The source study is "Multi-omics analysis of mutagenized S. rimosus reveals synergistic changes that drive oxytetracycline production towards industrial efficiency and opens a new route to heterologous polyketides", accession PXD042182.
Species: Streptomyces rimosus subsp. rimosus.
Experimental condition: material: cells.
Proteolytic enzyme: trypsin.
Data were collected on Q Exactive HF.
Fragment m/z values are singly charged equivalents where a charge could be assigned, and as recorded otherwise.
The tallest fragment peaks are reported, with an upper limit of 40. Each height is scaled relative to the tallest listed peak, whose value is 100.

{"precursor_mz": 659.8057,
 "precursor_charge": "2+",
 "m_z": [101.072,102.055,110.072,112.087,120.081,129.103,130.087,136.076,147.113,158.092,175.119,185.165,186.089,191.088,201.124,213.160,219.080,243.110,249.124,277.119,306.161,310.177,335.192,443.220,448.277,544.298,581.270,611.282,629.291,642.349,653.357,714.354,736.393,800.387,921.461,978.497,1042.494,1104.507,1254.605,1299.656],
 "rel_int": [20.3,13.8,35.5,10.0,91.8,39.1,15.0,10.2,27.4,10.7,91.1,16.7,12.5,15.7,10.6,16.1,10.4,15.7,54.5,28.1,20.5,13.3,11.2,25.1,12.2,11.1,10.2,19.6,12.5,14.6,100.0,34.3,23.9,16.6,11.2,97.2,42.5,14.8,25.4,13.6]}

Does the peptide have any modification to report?
Yes, specifically oxidation on M6.

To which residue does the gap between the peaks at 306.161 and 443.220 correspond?
The difference is 137.059, which corresponds to histidine (H), residue mass 137.059.

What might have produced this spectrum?
FEGGQM[+15.9949]PLHMR
Match confidence: near certain
Not ruled out: nothing close

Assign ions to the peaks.
y1 at 175.119 | y2 at 306.161 | y3 at 443.220 | y5 at 653.357 | y6 at 800.387 | y9 at 1042.494 | b2 at 277.119 | y1-NH3 at 158.092 | y6-CH4SO at 736.393 | y9-CH4SO at 978.497 | a2 at 249.124 | int. GQ at 186.089 | int. GGQ at 243.110 | imm. Q at 101.072 | imm. E at 102.055 | imm. H at 110.072 | imm. R-NH3 at 112.087 | imm. F at 120.081